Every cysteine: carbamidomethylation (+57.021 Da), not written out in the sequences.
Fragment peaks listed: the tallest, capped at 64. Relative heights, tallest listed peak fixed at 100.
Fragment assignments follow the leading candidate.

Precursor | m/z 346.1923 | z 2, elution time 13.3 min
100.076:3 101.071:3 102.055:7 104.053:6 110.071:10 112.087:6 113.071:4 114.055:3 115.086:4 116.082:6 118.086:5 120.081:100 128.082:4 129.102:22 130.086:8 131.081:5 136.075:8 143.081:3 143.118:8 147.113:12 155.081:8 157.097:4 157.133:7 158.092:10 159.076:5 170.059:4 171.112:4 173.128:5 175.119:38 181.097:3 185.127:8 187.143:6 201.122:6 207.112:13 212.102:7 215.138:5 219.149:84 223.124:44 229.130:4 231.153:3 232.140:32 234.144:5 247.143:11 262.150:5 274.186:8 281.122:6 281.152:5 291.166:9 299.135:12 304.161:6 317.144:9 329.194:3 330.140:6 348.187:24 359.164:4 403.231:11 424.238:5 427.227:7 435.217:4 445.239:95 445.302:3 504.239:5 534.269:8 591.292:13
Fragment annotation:
147.113,y1 +K
234.144,y2 +S
291.166,y3 +G
348.187,y4 +G
445.239,y5 +P
223.124,y5++
247.143,b2 +FV
129.102,y1-H2O
130.086,y1-NH3
427.227,y5-H2O
229.130,b2-H2O
219.149,a2
155.081,int. PG
212.102,int. PGG
299.135,int. PGGS
120.081,imm F
Top candidate: FVPGGSK
Estimated probability: 0.98
Mods: none | Chemical formula: C32H50N8O9 | Theoretical neutral mass: 690.3701 Da | Cleavages seen: 5 of 6 | Protein: PsbP C-terminal domain-containing protein (AXG93_1487s1320, A0A176WQL4) | Species: Marchantia polymorpha | Measured neutral mass: 690.370 Da

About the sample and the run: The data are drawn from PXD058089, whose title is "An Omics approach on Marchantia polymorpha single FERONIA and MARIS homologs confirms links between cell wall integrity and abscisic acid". Sample species: Marchantia polymorpha. Conditions of this sample: run type: fraction series; material: thallus with rhizoids; pooled conditions: Tak-1, Tak-2, Mpfer-1, Mpmri-1; extract: strong cation exchange fractionation; fraction: SCX fraction 7. For digestion, trypsin was used. Fragment spectra were generated by HCD and measured on Q Exactive Plus.